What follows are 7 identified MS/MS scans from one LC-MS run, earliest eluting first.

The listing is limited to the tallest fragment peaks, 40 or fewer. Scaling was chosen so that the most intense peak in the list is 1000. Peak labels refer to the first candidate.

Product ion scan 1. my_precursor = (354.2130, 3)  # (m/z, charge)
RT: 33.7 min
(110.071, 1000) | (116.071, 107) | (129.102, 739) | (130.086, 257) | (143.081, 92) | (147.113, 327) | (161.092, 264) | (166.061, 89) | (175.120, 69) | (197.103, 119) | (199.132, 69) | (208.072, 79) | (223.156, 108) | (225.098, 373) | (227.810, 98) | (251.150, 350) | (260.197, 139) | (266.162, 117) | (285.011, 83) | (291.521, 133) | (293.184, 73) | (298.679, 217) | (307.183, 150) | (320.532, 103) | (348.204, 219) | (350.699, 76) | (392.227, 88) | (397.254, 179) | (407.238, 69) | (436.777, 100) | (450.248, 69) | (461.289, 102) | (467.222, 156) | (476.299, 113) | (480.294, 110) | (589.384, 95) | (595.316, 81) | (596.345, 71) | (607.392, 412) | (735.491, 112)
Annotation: 147.113 = y1; 260.197 = y2; 397.254 = y3; 199.132 = y3++; 607.392 = y5; 735.491 = y6; 436.777 = y7++; 291.521 = y7+++; 480.294 = y8++; 320.532 = y8+++; 129.102 = y1-H2O; 130.086 = y1-NH3; 161.092 = a2; 197.103 = internal-SH-CO; 223.156 = internal-LH-CO; 225.098 = internal-SH; 251.150 = internal-LH; 266.162 = internal-HK; 348.204 = internal-PLH; 450.248 = internal-SHKP; 461.289 = internal-PLHL; 476.299 = internal-HKPL; 110.071 = Imm-H
Assignment: TSHKPLHLK
Assignment confidence: firm, 99%

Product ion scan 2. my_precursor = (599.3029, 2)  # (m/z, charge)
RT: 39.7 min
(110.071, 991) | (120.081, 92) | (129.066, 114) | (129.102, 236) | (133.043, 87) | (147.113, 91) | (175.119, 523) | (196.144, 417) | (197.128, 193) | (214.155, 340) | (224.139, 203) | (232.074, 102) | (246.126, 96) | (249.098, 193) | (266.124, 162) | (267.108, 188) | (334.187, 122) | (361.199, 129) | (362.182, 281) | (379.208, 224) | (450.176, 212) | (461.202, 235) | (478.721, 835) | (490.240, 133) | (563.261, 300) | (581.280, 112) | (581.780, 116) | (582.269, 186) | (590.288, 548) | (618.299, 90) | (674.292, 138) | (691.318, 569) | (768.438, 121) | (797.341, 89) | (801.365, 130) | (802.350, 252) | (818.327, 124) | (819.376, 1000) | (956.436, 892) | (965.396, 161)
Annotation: 147.113 = y1; 768.438 = y8; 267.108 = b2; 129.102 = y1-H2O; 249.098 = b2-H2O; 590.288 = parent-H2O++; 110.071 = Imm-H
Assignment: EHYHATALGAK
Assignment confidence: good, 90%
Probable second peptide in the scan: QIHQQLC(cam)DR/2 at m/z 599.29, with 175.119 = y1; 379.208 = b3; 450.176 = y3; 563.261 = y4; 691.318 = y5; 819.376 = y6; 956.436 = y7

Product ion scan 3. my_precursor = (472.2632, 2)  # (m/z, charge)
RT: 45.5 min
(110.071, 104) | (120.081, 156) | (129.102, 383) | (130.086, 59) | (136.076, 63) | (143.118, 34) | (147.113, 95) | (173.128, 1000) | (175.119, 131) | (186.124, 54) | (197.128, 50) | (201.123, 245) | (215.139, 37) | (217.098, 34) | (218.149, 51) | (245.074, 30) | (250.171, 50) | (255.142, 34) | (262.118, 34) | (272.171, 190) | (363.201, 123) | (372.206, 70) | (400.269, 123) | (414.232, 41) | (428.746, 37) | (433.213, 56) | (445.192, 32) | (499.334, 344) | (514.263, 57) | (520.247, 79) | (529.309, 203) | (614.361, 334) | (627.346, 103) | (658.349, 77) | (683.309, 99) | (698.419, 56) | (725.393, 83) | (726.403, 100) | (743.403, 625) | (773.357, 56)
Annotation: 175.119 = y1; 272.171 = y2; 400.269 = y3; 499.334 = y4; 250.171 = y4++; 614.361 = y5; 743.403 = y6; 372.206 = y6++; 428.746 = y7++; 201.123 = b2; 445.192 = b4; 255.142 = y2-NH3; 725.393 = y6-H2O; 363.201 = y6-H2O++; 173.128 = a2
Assignment: SLEDVKPR
Assignment confidence: firm, 99%

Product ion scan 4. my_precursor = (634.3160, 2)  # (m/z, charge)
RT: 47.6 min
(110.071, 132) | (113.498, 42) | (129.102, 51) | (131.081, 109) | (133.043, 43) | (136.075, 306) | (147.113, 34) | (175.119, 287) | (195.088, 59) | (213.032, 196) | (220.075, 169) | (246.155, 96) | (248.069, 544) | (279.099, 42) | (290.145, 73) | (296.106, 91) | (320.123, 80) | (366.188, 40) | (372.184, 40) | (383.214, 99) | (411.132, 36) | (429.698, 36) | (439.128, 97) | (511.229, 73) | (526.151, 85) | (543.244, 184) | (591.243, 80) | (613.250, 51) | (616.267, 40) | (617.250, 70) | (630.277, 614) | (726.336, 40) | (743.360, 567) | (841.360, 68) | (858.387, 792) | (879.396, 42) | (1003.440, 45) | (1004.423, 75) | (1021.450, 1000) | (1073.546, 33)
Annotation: 147.113 = y1; 1073.546 = y10; 195.088 = b2; 879.396 = b9; 129.102 = y1-H2O; 110.071 = Imm-H
Assignment: HGPSSNVEALEK
Assignment confidence: good, 90%

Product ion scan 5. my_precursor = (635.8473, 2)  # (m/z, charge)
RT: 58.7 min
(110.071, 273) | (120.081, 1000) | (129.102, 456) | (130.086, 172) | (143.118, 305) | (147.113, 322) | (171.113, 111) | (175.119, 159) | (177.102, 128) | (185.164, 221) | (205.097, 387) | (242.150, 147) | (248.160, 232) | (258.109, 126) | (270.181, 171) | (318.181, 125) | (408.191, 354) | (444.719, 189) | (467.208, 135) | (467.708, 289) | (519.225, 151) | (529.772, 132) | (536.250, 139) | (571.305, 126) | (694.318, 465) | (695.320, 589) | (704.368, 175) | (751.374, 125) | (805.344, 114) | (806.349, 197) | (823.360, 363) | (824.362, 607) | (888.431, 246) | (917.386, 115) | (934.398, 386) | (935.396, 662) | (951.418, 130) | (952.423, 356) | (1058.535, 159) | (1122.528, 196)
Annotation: 147.113 = y1; 248.160 = y2; 751.374 = y7; 888.431 = y8; 444.719 = y8++; 1058.535 = y10; 529.772 = y10++; 270.181 = b3; 129.102 = y1-H2O; 130.086 = y1-NH3; 185.164 = a2; 110.071 = Imm-H; 120.081 = Imm-F
Assignment: LVGIHQNGGFTK
Assignment confidence: firm, 99%
Probable second peptide in the scan: FGIQEGTQC(cam)TK/2 at m/z 634.80, with 205.097 = b2; 318.181 = b3; 408.191 = y3; 536.250 = y4; 694.318 = y6; 823.360 = y7; 951.418 = y8

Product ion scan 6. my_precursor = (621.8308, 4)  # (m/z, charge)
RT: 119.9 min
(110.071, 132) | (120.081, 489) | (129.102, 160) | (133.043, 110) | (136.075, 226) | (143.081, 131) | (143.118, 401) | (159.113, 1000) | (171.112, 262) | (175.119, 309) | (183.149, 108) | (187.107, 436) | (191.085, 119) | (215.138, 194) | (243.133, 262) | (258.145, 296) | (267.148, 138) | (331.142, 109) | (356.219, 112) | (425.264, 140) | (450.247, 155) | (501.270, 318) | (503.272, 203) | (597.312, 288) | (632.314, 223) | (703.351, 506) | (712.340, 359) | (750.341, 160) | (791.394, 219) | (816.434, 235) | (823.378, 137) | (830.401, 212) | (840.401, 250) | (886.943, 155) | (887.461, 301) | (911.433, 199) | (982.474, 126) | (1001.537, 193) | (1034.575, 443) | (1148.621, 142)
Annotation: 175.119 = y1; 425.264 = y3; 1034.575 = y9; 1148.621 = y10; 830.401 = y14++; 886.943 = y15++; 187.107 = b2; 258.145 = b3; 159.113 = a2; 356.219 = internal-LEL; 110.071 = Imm-H; 133.043 = Imm-C(cam)
Assignment: SVAVLELIC(cam)DVHNPGQDLVIHR
Assignment confidence: good, 90%
Probable second peptide in the scan: FFQPTEMAAQDFFQR/3 at m/z 621.62, with 450.247 = y3; 597.312 = y4; 712.340 = y5; 750.341 = b6; 840.401 = y6; 911.433 = y7; 982.474 = y8

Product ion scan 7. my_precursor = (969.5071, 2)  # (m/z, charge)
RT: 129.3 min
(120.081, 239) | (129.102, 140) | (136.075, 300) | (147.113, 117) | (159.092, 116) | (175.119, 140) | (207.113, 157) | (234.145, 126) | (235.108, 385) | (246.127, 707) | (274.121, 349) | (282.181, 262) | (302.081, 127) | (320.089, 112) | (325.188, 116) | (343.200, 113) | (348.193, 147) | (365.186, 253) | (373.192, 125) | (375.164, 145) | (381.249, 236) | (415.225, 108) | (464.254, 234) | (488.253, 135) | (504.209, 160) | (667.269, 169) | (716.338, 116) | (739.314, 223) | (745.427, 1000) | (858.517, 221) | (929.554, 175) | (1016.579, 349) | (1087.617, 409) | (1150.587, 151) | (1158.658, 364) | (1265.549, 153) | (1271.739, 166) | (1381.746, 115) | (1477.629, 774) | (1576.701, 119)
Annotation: 147.113 = y1; 234.145 = y2; 365.186 = y3; 464.254 = y4; 745.427 = y7; 858.517 = y8; 929.554 = y9; 1016.579 = y10; 1087.617 = y11; 1158.658 = y12; 1271.739 = y13; 235.108 = b2; 348.193 = b3; 129.102 = y1-H2O; 207.113 = a2; 246.127 = internal-IC(cam)-CO; 274.121 = internal-IC(cam); 282.181 = internal-ALP; 343.200 = internal-SALA; 381.249 = internal-PALV; 136.075 = Imm-Y
Assignment: YAIC(cam)SALAASALPALVMSK selected as M+1
Assignment confidence: good, 90%

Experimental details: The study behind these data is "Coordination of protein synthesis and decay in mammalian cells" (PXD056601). The sample was obtained from Mus musculus. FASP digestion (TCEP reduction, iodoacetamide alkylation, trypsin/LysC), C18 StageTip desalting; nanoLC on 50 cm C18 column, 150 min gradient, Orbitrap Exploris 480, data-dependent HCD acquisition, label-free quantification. The sample was digested using trypsin. Spectra from Orbitrap Exploris 480, fragmentation method HCD.